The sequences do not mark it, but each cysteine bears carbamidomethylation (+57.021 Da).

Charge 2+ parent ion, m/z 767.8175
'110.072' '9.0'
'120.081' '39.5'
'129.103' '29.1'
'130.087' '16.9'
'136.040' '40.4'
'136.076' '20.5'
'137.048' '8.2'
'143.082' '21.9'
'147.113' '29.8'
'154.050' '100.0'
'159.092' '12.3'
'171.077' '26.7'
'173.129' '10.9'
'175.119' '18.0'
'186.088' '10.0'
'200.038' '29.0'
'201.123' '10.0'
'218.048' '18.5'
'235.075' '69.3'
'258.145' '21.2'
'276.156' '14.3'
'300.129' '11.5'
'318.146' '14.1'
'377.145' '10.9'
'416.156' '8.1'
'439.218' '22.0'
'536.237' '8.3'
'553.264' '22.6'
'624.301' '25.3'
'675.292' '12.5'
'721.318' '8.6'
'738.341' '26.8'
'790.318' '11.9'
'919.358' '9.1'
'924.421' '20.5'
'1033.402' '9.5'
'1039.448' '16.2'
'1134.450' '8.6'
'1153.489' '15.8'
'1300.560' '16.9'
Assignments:
| m/z | ion |
|---|---|
| 235.08 | b2 |
| 120.08 | imm F |
| 147.11 | y1 |
| 129.10 | y1-18 |
| 738.34 | y6 |
| 171.08 | b2-64 |
| 624.30 | y5 |
| 553.26 | y4 |
| 439.22 | y3 |
| 258.15 | y2-18 |
| 136.08 | imm Y |
| 924.42 | y7 |
| 1300.56 | y10 |
| 130.09 | y1-17 |
| 1039.45 | y8 |
| 1153.49 | y9 |
| 276.16 | y2 |
| 318.15 | b3-64 |
| 159.09 | imm W |
| 300.13 | internal NAN |
| 377.15 | internal FND |
| 186.09 | internal NA |
| 721.32 | y6-17 |
| 536.24 | y4-17 |
| 416.16 | internal NDW |
Matches: {"SM(+15.99)FNDWNANYEK": "99%"}
PTMs: oxidation on M2
Molecular formula: C67H91N17O23S
Theoretical neutral mass: 1533.6194 Da
Mass error: +0.7 ppm
Explained intensity: 62%
Cleavages seen: 10 of 11
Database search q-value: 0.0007
Neutral mass: 1533.620 Da
Order not shown by the fragments: S1-M2

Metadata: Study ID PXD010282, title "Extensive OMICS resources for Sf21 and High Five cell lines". The study covers Spodoptera frugiperda and Trichoplusia ni. Conditions of this sample: strain: Sf21; material: cells; extract: tryptic peptides, high pH reversed-phase prefractionated; method: MaxQuant Andromeda peak list, HCD FTMS. The sample was digested using trypsin. Multiply charged fragments may be listed at their singly charged m/z, since the data were charge-deconvoluted.